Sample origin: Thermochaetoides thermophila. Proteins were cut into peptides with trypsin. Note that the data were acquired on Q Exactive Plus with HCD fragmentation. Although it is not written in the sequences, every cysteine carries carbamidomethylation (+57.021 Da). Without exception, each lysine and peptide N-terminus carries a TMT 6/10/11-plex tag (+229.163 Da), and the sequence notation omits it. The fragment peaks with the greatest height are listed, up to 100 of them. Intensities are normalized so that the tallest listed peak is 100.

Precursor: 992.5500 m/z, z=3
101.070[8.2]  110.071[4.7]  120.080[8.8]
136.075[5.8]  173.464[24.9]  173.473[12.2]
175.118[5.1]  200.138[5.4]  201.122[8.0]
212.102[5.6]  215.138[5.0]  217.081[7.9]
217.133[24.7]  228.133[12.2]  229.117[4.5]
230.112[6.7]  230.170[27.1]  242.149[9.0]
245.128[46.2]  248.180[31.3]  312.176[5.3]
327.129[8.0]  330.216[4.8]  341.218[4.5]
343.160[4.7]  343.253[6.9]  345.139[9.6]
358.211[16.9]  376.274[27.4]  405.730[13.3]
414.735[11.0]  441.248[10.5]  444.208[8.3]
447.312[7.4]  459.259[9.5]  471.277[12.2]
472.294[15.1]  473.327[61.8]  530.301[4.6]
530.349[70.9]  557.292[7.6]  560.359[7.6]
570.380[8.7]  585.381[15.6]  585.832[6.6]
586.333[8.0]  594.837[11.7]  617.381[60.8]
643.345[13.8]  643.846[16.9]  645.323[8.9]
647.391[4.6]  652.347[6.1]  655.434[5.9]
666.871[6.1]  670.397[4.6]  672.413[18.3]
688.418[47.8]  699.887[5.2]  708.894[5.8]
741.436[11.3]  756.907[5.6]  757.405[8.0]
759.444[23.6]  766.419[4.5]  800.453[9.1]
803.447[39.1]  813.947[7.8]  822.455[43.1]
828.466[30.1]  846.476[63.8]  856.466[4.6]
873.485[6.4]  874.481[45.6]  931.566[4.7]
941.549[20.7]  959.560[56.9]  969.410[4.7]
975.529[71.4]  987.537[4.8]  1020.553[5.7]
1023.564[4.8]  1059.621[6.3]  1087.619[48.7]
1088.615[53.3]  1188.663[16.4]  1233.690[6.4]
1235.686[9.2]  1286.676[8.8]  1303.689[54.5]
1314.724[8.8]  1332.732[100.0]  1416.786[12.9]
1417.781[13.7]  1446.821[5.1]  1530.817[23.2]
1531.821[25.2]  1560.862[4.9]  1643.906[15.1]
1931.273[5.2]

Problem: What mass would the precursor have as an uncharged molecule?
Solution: That works out to 2974.628 Da: (m/z − 1.00728) × 3.

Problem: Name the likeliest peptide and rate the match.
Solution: IELSSSLQTDINLPFITADASGPK (almost certain)

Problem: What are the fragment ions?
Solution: immonium Q at 101.070, immonium F at 120.080, int(IN-CO) at 200.138, int(LS) at 201.122, int(QT-H2O) at 212.102, int(IT) at 215.138, int(TD) at 217.081, int(PF-CO) at 217.133, int(IN) at 228.133, int(DI) at 229.117, int(QT) at 230.112, tag ion at 230.170, int(LQ) at 242.149, int(PF) at 245.128, int(QTD-H2O) at 327.129, int(INL) at 341.218, int(DIN) at 343.160, b1 at 343.253, int(QTD) at 345.139, int(LPF) at 358.211, y1 at 376.274, int(TDIN) at 444.208, int(PFIT) at 459.259, b2 at 472.294, y2 at 473.327, y3 at 530.349, b3 at 585.381, y4 at 617.381, int(PFITAD) at 645.323, y11^2 at 666.871, b4 at 672.413, y5 at 688.418, b5-H2O at 741.436, b5 at 759.444, y6 at 803.447, b6-H2O at 828.466, b6 at 846.476, y7-H2O at 856.466, y7 at 874.481, a7 at 931.566, b7-H2O at 941.549, b7 at 959.560, y8 at 975.529, a8 at 1059.621, b8 at 1087.619, y9 at 1088.615, b9 at 1188.663, y10 at 1235.686, b10-NH3 at 1286.676, b10 at 1303.689, y11-H2O at 1314.724, y11 at 1332.732, b11 at 1416.786, b11 13C at 1417.781, b12 at 1530.817, b12 13C at 1531.821, b13 at 1643.906